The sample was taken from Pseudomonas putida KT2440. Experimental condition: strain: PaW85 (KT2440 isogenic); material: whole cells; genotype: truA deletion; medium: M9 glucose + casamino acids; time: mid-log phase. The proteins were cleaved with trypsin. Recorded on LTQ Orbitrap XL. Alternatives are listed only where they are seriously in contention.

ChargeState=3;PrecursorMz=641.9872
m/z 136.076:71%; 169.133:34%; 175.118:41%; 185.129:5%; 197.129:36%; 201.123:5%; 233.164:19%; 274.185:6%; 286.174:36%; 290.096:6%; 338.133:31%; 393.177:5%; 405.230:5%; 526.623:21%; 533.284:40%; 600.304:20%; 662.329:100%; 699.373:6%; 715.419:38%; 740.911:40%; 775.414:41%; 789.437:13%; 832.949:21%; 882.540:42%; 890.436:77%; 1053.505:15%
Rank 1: LADQTAVATYDIEQMVR
Certainty: 0.99
Modifications: none; Chemical formula: C82H134N22O29S; Error: -0.5 ppm; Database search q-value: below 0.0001; Species: Pseudomonas putida
Interpreted peaks: Y immonium at 136.076 | y1 at 175.118 | b2 at 185.129 | y2 at 274.185 | y3 at 405.230 | y4 at 533.284 | b6 at 600.304 | y5 at 662.329 | b7 at 699.373 | y6 at 775.414 | y7 at 890.436 | y8 at 1053.505